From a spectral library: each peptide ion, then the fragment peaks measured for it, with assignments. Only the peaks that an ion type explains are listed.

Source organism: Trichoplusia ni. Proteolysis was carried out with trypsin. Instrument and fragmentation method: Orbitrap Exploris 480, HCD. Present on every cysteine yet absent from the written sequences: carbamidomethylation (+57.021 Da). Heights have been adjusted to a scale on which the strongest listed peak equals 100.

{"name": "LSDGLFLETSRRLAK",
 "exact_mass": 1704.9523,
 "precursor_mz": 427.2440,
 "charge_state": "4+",
 "mz_values": [120.081, 129.102, 130.086, 145.061, 147.113, 173.056, 173.128, 175.072, 201.123, 203.066, 233.165, 260.087, 261.160, 345.178, 373.172, 407.575, 416.260, 458.258, 471.777, 472.272, 480.783, 486.256, 528.814, 537.324, 602.349, 610.859, 667.398, 687.403, 695.912, 744.918, 753.425, 814.487],
 "intensity_values": [63, 6, 9, 3, 12, 4, 36, 14, 15, 16, 8, 17, 3, 6, 7, 3, 12, 5, 4, 4, 24, 3, 7, 56, 10, 100, 15, 10, 51, 4, 19, 4],
 "assignment": ["imm. F", "y1-H2O", "y1-NH3", "int(DG-CO)", "y1", "int(DG)", "a2", "int(SD-CO)", "b2", "int(SD)", "int(LF-CO)", "int(SDG)", "int(LF)", "a4", "b4", "y10+++", "y7++", "a5", "y8-H2O++", "y8-NH3++", "y8++", "b5", "y9-NH3++", "y9++", "y10-NH3++", "y10++", "y11++", "y12-NH3++", "y12++", "b13++", "y13++", "y7-NH3"]}
Confidence: near certain

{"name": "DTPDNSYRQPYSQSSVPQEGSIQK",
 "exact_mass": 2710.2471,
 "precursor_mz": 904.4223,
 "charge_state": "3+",
 "mz_values": [129.102, 147.112, 185.093, 189.087, 213.087, 216.098, 217.082, 226.118, 258.144, 275.171, 327.130, 355.162, 412.184, 443.734, 475.285, 499.215, 525.195, 532.309, 579.246, 612.297, 661.349, 703.806, 704.308, 767.829, 772.383, 776.839, 789.409, 868.449, 869.444, 886.462, 949.404, 985.529, 1041.507, 1049.462, 1060.434, 1072.566, 1077.460, 1085.031, 1142.061, 1159.591, 1199.562, 1248.096, 1337.585, 1374.693, 1375.692, 1424.598],
 "intensity_values": [2, 3, 3, 13, 7, 4, 7, 5, 4, 4, 4, 4, 2, 24, 3, 4, 2, 8, 2, 3, 10, 2, 2, 2, 3, 2, 4, 3, 4, 100, 3, 7, 3, 3, 2, 5, 8, 2, 3, 11, 2, 7, 7, 3, 4, 6],
 "assignment": ["y1-H2O", "y1", "int(PD-CO)", "a2", "int(PD)", "int(SQ)", "b2", "int(QP)", "y2-NH3", "y2", "int(PDN)", "int(PQE)", "int(PQEG)", "y8++", "y4", "int(PQEGS)", "b5-H2O", "y5", "b10-NH3++", "int(PQEGSI)", "y6", "b12-H2O++", "b12-H2O++ isotope", "b13-H2O++", "y7-NH3", "b13++", "y7", "y8-H2O", "y8-NH3", "y8", "b8", "y9", "y18++", "a9", "b9-NH3", "y10", "b9", "y19++", "y20++", "y11", "y21++", "y22++", "b11", "y13", "y13 isotope", "b12"]}
Confidence: near certain

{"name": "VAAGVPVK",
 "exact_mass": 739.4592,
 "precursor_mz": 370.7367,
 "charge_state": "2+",
 "mz_values": [129.102, 130.086, 143.118, 147.113, 171.113, 246.181, 299.174, 343.234, 442.301, 499.322, 570.361, 641.398],
 "intensity_values": [81, 48, 59, 72, 38, 6, 6, 100, 6, 9, 41, 42],
 "assignment": ["y1-H2O", "y1-NH3", "a2", "y1", "b2", "y2", "b4", "y3", "y4", "y5", "y6", "y7"]}
Confidence: near certain

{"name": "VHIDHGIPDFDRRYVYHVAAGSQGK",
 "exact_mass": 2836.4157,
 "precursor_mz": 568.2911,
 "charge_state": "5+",
 "mz_values": [129.102, 130.086, 136.076, 147.113, 204.134, 209.140, 223.155, 237.134, 251.151, 253.093, 301.655, 315.167, 330.167, 350.219, 366.177, 386.709, 423.199, 465.245, 476.246, 531.287, 547.283, 548.473, 548.678, 548.877, 549.080, 618.321, 659.327, 661.998, 662.334, 689.344, 707.685, 717.388, 740.712, 746.047, 772.410, 791.734, 830.080, 830.411, 984.490],
 "intensity_values": [44, 17, 11, 21, 31, 17, 13, 81, 9, 9, 33, 12, 49, 11, 14, 10, 11, 10, 33, 22, 73, 15, 25, 17, 8, 78, 37, 9, 13, 100, 71, 12, 14, 22, 15, 20, 11, 18, 11],
 "assignment": ["y1-H2O", "y1-NH3", "imm. Y", "y1", "y2", "a2", "int(HI-CO)", "b2", "int(HI)", "int(DH)", "b5++", "y3-NH3", "b6++", "b3", "int(HID)", "b7++", "int(IDHG)", "b4", "y5", "y14+++", "y6", "y24^5", "y24^5 isotope", "y24^5 2nd isotope", "y24^5 3rd isotope", "y7", "b6", "b16+++", "b16+++ isotope", "y18+++", "b17+++", "y8", "b18+++", "y20+++", "b7", "y21+++", "y22+++", "y22+++ isotope", "b9"]}
Confidence: near certain

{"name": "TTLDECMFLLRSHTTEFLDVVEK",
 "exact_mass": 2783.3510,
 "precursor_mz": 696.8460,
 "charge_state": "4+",
 "mz_values": [120.081, 129.102, 130.086, 133.043, 147.113, 175.107, 185.091, 201.124, 203.102, 217.082, 229.118, 245.077, 258.145, 276.156, 330.165, 375.224, 405.107, 474.293, 589.320, 702.404, 742.376, 823.733, 824.068, 837.449, 837.948, 849.470, 861.425, 893.992, 961.498, 967.522, 968.022, 978.509, 1033.043, 1104.537, 1113.064, 1180.611],
 "intensity_values": [16, 20, 100, 12, 17, 72, 30, 9, 59, 11, 26, 8, 24, 23, 6, 11, 14, 20, 12, 10, 10, 12, 28, 11, 14, 10, 17, 18, 9, 18, 31, 15, 23, 12, 10, 15],
 "assignment": ["imm. F", "y1-H2O", "y1-NH3", "imm. C(cam)", "y1", "a2", "b2-H2O", "int(LD-CO)", "b2", "int(DE-CO)", "int(LD)", "int(DE)", "y2-H2O", "y2", "int(TLD)", "y3", "int(DEC)", "y4", "y5", "y6", "y18+++", "y20+++", "y20+++ isotope", "y14++", "y14++ isotope", "y7", "y21+++", "y15++", "y8-NH3", "y16++", "y16++ isotope", "y8", "y17++", "y18-NH3++", "y18++", "y10"]}
Confidence: near certain